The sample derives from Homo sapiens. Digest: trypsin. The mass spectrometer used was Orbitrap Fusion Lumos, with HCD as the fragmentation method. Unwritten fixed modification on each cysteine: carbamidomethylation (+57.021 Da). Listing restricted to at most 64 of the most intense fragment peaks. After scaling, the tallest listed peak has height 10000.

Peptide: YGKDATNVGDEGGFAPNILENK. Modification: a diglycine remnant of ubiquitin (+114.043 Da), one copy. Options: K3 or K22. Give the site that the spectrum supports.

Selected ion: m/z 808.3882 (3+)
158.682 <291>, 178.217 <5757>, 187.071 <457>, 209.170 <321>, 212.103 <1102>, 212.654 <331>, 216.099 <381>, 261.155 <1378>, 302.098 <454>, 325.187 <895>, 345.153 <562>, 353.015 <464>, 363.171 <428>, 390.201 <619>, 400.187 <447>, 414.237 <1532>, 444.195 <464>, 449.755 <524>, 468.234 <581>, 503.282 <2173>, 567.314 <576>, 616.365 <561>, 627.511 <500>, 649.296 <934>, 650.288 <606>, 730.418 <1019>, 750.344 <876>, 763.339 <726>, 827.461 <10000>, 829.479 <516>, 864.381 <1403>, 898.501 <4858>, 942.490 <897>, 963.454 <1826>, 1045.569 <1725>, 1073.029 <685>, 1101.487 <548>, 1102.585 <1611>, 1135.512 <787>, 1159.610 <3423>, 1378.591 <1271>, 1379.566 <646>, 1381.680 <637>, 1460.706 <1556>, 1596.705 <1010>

The modified residue is K3: YGK[GG]DATNVGDEGGFAPNILENK. Looking at y_4 at 503.282, y_7 at 827.461 and y_8 at 898.501, the match is with K3, not with K22.

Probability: 0.99
Labelled peaks:
internal DA: 187.071
internal PN: 212.103
internal TN: 216.099
y_2: 261.155
internal GDE: 302.098
internal PNI: 325.187
y_3: 390.201
y_7++: 414.237
y_8++: 449.755
y_4: 503.282
internal PNILE: 567.314
y_5: 616.365
b_5: 649.296
y_6: 730.418
b_6: 750.344
b_14++: 763.339
y_7: 827.461
b_7: 864.381
y_8: 898.501
b_8: 963.454
y_9: 1045.569
y_10: 1102.585
b_10: 1135.512
y_11: 1159.610
b_13: 1378.591
y_14: 1460.706
b_15: 1596.705